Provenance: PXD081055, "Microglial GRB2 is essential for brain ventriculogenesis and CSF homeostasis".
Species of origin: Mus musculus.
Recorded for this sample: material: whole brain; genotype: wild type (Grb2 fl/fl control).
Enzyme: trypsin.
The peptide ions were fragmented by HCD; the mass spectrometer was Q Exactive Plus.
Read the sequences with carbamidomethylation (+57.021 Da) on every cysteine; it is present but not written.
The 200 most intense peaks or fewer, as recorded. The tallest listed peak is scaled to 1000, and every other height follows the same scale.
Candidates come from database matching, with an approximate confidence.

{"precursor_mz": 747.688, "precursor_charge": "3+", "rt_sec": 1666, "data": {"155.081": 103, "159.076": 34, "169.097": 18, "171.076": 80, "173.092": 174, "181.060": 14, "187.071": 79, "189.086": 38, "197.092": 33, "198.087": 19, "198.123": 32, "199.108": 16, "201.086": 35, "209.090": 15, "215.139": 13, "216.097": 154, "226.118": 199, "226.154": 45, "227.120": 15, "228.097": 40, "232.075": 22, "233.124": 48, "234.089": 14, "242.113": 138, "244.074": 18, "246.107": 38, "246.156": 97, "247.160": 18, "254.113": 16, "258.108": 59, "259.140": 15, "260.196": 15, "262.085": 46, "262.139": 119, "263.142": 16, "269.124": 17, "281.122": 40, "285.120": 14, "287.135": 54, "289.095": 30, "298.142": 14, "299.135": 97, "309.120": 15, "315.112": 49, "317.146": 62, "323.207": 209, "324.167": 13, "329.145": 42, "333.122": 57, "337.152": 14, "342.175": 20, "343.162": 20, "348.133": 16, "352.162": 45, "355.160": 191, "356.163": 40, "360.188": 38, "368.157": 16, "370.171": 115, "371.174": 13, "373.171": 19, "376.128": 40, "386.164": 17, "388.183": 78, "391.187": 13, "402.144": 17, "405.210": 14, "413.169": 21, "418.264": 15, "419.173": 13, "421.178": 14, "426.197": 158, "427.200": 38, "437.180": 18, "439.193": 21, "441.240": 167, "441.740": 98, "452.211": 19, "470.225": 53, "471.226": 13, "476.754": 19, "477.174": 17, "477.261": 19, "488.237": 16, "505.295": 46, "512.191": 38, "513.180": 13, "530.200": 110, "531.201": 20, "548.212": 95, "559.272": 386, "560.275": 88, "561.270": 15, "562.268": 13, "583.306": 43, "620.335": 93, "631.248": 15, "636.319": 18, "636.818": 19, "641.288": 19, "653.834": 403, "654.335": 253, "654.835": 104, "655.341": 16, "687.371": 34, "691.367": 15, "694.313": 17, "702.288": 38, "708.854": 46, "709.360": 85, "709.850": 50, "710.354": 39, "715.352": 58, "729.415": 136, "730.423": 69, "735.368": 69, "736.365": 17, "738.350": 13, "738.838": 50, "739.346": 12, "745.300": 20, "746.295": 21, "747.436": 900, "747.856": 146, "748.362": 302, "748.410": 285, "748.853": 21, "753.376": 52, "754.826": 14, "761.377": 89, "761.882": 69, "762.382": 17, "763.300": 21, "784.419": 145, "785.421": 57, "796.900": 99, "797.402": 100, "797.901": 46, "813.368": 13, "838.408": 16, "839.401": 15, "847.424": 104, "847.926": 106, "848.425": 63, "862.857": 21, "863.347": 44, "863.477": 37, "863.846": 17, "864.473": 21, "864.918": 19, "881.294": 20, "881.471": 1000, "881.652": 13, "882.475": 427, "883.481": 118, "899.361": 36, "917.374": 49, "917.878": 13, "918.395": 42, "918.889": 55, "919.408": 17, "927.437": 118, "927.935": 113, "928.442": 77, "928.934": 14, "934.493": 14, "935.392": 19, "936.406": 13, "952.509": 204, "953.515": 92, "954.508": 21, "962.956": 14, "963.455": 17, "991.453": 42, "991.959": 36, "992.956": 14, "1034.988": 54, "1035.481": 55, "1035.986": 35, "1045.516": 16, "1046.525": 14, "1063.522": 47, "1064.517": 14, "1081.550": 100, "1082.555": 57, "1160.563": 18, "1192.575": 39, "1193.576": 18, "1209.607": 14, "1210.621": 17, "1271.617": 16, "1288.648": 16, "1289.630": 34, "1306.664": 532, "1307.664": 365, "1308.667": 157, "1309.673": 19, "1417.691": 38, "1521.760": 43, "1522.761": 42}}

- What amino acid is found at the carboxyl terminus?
  Lysine [K].

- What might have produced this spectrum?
  ATSGACTASQPQEAPPKPAEDK
Match probability: 99%

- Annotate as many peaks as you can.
  b2-H2O at 155.081 | internal AS at 159.076 | internal AP at 169.097 | internal TS-H2O at 171.076 | b2 at 173.092 | internal TS at 189.086 | internal SQ-H2O at 198.087 | internal QP-CO at 198.123 | internal EA at 201.086 | internal SQ at 216.097 | internal QP at 226.118 | internal PK at 226.154 | internal QP isotope at 227.120 | internal TSG-H2O at 228.097 | internal AC at 232.075 | internal CT-CO at 234.089 | b3-H2O at 242.113 | internal CT-H2O at 244.074 | internal TSG at 246.107 | internal QE at 258.108 | internal CT at 262.085 | y2 at 262.139 | y2 isotope at 263.142 | internal ASQ-H2O at 269.124 | internal ASQ at 287.135 | internal GAC at 289.095 | internal EAP at 298.142 | b4-H2O at 299.135 | internal ACT-H2O at 315.112 | b4 at 317.146 | internal PPK at 323.207 | internal QEA at 329.145 | internal ACT at 333.122 | internal PQE-H2O at 337.152 | internal PQE at 355.160 | internal PQE isotope at 356.163 | a5 at 360.188 | b5-H2O at 370.171 | b5-H2O isotope at 371.174 | y3-H2O at 373.171 | internal SGAC at 376.128 | b5 at 388.183 | y3 at 391.187 | internal PAED at 413.169 | internal PQEA at 426.197 | internal PQEA isotope at 427.200 | y8^2 at 441.240 | y8^2 isotope at 441.740 | y9^2 at 476.754 | b6-H2O at 530.200 | b6-H2O isotope at 531.201 | b6 at 548.212 | y5 at 559.272 | y5 isotope at 560.275 | internal PPKPAE at 620.335 | b7-H2O at 631.248 | y12^2 at 653.834 | y12^2 isotope at 654.335 | y12^2 2nd isotope at 654.835 | y12^2 3rd isotope at 655.341 | y6 at 687.371 | b8-H2O at 702.288 | y13-H2O^2 at 708.854 | y14^2 at 761.377 | y14^2 isotope at 761.882 | y14^2 2nd isotope at 762.382 | y7 at 784.419 | y7 isotope at 785.421 | y15^2 at 796.900 | y15^2 isotope at 797.402 | y15^2 2nd isotope at 797.901 | y16-H2O^2 at 838.408 | y16^2 at 847.424 | y16^2 isotope at 847.926 | y16^2 2nd isotope at 848.425 | y8 at 881.471 | y8 isotope at 882.475 | y8 2nd isotope at 883.481 | b10-H2O at 917.374 | y17^2 at 927.437 | y17^2 isotope at 927.935 | y17^2 2nd isotope at 928.442 | y9-H2O at 934.493 | b10 at 935.392 | y9 at 952.509 | y9 isotope at 953.515 | y18^2 at 962.956 | y18^2 isotope at 963.455 | y20^2 at 1034.988 | y20^2 isotope at 1035.481 | y20^2 2nd isotope at 1035.986 | y10 at 1081.550 | y10 isotope at 1082.555 | y11-NH3 at 1192.575 | y11-NH3 isotope at 1193.576 | y11 at 1209.607 | y11 isotope at 1210.621 | y12-H2O at 1288.648 | y12-NH3 at 1289.630 | y12 at 1306.664 | y12 isotope at 1307.664 | y12 2nd isotope at 1308.667 | y12 3rd isotope at 1309.673 | y13-NH3 at 1417.691 | y14 at 1521.760 | y14 isotope at 1522.761